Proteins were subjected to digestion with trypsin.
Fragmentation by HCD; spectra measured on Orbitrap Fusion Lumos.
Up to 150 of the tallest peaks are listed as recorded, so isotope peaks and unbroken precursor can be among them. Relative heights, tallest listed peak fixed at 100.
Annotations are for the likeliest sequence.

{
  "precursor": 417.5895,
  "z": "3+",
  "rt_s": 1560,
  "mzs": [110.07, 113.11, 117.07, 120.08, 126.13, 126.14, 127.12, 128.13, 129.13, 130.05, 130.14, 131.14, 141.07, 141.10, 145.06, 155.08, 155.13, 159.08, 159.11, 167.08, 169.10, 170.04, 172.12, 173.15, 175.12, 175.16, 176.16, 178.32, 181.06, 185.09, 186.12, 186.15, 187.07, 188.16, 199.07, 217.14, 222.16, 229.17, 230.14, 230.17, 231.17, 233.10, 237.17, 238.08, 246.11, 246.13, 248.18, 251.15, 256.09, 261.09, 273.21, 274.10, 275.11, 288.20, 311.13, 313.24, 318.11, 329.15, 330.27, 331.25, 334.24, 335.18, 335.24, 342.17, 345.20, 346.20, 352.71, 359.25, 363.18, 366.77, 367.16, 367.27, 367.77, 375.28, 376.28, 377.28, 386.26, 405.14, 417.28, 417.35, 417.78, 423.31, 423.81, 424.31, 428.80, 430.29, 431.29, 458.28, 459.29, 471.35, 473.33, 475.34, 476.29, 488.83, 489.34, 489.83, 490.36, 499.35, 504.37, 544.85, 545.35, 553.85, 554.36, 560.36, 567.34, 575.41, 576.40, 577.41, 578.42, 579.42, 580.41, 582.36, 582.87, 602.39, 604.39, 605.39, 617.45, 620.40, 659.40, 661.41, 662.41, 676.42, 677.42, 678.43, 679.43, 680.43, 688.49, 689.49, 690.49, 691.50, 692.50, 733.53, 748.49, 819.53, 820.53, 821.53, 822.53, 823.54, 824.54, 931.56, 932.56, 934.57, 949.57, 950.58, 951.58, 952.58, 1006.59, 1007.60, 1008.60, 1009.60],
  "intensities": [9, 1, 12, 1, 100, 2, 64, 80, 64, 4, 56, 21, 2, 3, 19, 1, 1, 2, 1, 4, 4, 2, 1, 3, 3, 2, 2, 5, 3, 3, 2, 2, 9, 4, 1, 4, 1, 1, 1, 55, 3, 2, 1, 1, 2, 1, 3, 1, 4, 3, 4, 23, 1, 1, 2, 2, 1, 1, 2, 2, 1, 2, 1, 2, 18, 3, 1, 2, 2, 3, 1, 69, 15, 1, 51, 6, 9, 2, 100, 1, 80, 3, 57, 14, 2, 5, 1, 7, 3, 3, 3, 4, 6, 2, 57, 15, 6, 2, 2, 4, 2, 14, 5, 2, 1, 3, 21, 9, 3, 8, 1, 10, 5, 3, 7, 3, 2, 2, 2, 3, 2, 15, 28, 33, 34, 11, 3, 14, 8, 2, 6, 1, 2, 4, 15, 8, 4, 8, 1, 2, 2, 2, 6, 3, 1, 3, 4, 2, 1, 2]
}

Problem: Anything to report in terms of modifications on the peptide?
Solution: Yes. Modification list: a TMT 6/10/11-plex tag on K6 and a TMT 6/10/11-plex tag on K7.

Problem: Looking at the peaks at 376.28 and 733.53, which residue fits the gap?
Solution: They sit 357.25 apart, and that matches lysine (K) with a TMT 6/10/11-plex tag (residue mass 357.26).

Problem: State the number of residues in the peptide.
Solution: Peptide length = 7 residues.

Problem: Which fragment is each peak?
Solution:
m/z 117.07: a2
m/z 126.13: reporter ion
m/z 127.12: reporter ion
m/z 128.13: reporter ion
m/z 129.13: reporter ion
m/z 130.14: reporter ion
m/z 131.14: reporter ion
m/z 145.06: b2
m/z 159.08: GE-CO internal
m/z 187.07: GE internal
m/z 230.17: intact tag
m/z 231.17: intact tag iso1
m/z 233.10: EM-CO internal
m/z 246.11: a3
m/z 256.09: b3-H2O
m/z 261.09: EM internal
m/z 274.10: b3
m/z 275.11: b3 iso1
m/z 318.11: GEM internal
m/z 359.25: y1-NH3
m/z 367.27: y2++
m/z 367.77: y2++ iso1
m/z 376.28: y1
m/z 377.28: y1 iso1
m/z 405.14: b4
m/z 423.81: y3++
m/z 424.31: y3++ iso1
m/z 471.35: IK(tmt) internal
m/z 489.34: y4++
m/z 544.85: y5-H2O++
m/z 545.35: y5-H2O++ iso1
m/z 553.85: y5++
m/z 554.36: y5++ iso1
m/z 582.36: y6++
m/z 582.87: y6++ iso1
m/z 602.39: MIK(tmt) internal
m/z 733.53: y2

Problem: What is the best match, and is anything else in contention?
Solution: {"SGEMIK(tmt)K(tmt)": "99%"}

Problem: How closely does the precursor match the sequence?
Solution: Compared with the calculated m/z (417.5896), the error amounts to -0.3 ppm.